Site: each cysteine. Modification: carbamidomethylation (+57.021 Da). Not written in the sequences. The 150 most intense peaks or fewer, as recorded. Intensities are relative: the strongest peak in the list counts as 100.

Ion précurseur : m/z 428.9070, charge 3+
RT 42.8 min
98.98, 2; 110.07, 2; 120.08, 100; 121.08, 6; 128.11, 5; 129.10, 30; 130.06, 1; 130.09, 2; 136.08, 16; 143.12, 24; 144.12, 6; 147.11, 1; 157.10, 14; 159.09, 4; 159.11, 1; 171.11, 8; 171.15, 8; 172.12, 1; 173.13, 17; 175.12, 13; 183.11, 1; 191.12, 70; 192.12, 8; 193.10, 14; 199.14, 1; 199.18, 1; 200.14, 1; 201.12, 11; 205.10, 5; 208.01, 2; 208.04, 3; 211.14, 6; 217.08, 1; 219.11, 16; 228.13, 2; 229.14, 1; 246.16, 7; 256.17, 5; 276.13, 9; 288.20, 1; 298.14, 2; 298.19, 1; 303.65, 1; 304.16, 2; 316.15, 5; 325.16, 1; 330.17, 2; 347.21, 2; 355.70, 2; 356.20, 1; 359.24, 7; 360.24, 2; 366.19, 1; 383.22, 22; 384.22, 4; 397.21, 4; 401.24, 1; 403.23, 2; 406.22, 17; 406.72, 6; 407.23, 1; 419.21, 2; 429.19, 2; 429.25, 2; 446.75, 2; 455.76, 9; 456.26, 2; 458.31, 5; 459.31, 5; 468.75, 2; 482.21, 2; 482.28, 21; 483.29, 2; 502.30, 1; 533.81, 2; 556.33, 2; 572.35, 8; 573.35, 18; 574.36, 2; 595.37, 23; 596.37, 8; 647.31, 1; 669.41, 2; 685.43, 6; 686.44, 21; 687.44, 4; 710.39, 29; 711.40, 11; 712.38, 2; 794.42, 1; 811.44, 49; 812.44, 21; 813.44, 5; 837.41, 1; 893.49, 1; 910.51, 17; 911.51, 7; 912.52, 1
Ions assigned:
y1 175.12
y2 246.16
y3 383.22
y4 482.28
y5 595.37
y5^2 298.19
y6 710.39
y6^2 355.70
y7 811.44
y7^2 406.22
y8 910.51
y8^2 455.76
b2 219.11
b3 276.13
y3-17 366.19
y7-18^2 397.21
y8-17 893.49
y8-18^2 446.75
a2 191.12
internal-GV-28 129.10
internal-GV 157.10
internal-VV-28 171.15
internal-VT-28 173.13
internal-VT-18 183.11
internal-VV 199.14
internal-VT 201.12
internal-FG 205.10
internal-TD 217.08
internal-GVV 256.17
internal-VTD-18 298.14
internal-FGV 304.16
internal-VTD 316.15
internal-TDL 330.17
internal-FGVV 403.23
H immonium 110.07
F immonium 120.08
F immonium M+1 121.08
a2 M+1 192.12
y3 M+1 384.22
y7^2 M+1 406.72
y7^2 M+2 407.23
y8^2 M+1 456.26
y4 M+1 483.29
y5 M+1 596.37
y6 M+1 711.40
y7 M+1 812.44
y7 M+2 813.44
y8 M+1 911.51
y8 M+2 912.52
Possible sequences:
#1 AFGVVTDLVHAR 0.99
Mods: none; Chemical formula: C58H93N17O16; Theoretical neutral mass: 1283.6986 Da; Precursor error: +0.4 ppm; Backbone bonds with an ion: 10 of 11; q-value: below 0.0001; Source protein: Terpene synthase (RAM_06720, A0A9R0U6P5); Location: 637-648; Observed mass: 1283.699 Da
Further peaks fit a co-eluting peptide: GILNVALR (2+, m/z 428.28): b2 171.11, y2 288.20, y3 359.24, y4 458.31, y5 572.35, y6 685.43

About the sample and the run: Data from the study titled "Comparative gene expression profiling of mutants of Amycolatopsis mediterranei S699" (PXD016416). Sample origin: Amycolatopsis mediterranei S699. The sample: material: cells. Enzyme used for proteolysis: trypsin. Source instrument: Q Exactive.